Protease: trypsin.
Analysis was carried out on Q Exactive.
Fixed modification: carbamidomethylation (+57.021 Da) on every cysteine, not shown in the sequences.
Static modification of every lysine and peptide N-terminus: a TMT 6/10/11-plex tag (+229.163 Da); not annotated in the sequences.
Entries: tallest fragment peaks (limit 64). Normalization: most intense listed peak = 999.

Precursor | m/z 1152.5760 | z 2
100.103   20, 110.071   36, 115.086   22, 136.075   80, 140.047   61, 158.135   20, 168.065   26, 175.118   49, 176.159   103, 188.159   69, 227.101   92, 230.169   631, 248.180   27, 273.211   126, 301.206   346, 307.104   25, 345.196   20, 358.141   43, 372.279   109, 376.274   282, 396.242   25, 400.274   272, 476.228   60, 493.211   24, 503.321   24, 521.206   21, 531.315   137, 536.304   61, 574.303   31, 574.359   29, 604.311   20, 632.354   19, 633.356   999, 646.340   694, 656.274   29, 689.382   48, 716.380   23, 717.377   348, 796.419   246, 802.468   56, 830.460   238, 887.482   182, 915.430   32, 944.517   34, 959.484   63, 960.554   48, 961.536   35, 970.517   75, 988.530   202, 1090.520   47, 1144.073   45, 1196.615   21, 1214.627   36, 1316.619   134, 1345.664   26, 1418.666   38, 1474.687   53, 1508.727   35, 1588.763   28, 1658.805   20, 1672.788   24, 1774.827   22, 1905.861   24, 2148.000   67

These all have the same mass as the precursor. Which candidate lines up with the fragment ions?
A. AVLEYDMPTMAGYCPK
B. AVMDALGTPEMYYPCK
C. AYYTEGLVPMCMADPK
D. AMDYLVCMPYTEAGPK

Choice B (AVMDALGTPEMYYPCK). In terms of matched b and y ions, the counts are 6 for A, 20 for B, 2 for C and 3 for D.

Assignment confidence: 0.99
Ions assigned: 633.356 y3, 646.340 b4, 230.169 cleaved tag, 717.377 b5, 301.206 b1, 376.274 y1, 400.274 b2, 796.419 y4, 830.460 b6, 988.530 b8, 887.482 b7, 531.315 b3, 1316.619 y8, 273.211 a1, 372.279 a2, 227.101 internal PE, 136.075 immonium Y, 970.517 b8-H2O, 959.484 y5, 536.304 y2, 802.468 a6, 1474.687 y10, 689.382 a5, 1090.520 y6, 358.141 internal PEM, 1214.627 b10, 1508.727 b12, 1345.664 b11, 503.321 a3, 1196.615 b10-H2O, 521.206 internal PEMY, 1658.805 y12